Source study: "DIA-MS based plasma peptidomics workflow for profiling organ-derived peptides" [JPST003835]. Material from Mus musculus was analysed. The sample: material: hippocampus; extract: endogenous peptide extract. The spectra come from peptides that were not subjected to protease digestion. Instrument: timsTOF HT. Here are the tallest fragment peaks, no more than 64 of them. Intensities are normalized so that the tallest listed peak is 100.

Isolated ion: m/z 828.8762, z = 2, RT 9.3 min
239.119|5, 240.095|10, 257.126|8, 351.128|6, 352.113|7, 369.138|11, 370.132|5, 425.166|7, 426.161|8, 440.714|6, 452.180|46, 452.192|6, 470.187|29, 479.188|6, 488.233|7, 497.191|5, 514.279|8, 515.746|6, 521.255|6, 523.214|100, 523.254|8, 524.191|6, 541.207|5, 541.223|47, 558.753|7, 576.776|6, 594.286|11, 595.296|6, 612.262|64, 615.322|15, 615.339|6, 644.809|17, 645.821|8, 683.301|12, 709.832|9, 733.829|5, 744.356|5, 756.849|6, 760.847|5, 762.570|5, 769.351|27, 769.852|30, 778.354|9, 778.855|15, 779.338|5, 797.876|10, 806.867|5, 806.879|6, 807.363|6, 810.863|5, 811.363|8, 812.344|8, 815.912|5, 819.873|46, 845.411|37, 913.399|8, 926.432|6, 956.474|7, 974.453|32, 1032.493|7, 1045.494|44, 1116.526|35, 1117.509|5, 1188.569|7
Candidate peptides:
1. [-17.0265]-QQETAAAETETRTHT (confidence 0.99)
PTMs: cyclisation to pyroglutamate on the N-terminus | Theoretical neutral mass: 1655.7387 Da | Matched intensity: 74% | Backbone bonds with an ion: 12 of 14 | Protein's organism: Mus musculus | Residues the ladder does not order: Q1-Q2, R12-T13
Fragment assignments: 240.095 [b2], 257.126 [y2], 351.128 [b3-H2O], 352.113 [b3-NH3], 369.138 [b3], 452.180 [b4-H2O], 470.187 [b4], 514.279 [y4], 523.214 [b5-H2O], 523.254 [y9 2+], 524.191 [b5-NH3], 541.223 [b5], 594.286 [y11 2+], 612.262 [b6], 615.322 [y5], 644.809 [y12 2+], 683.301 [b7], 744.356 [y6], 760.847 [b14-NH3 2+], 769.351 [b14 2+], 769.852 [b14 2+ isotope], 812.344 [b8], 819.873 [p-H2O 2+], 845.411 [y7], 913.399 [b9], 974.453 [y8], 1045.494 [y9], 1116.526 [y10]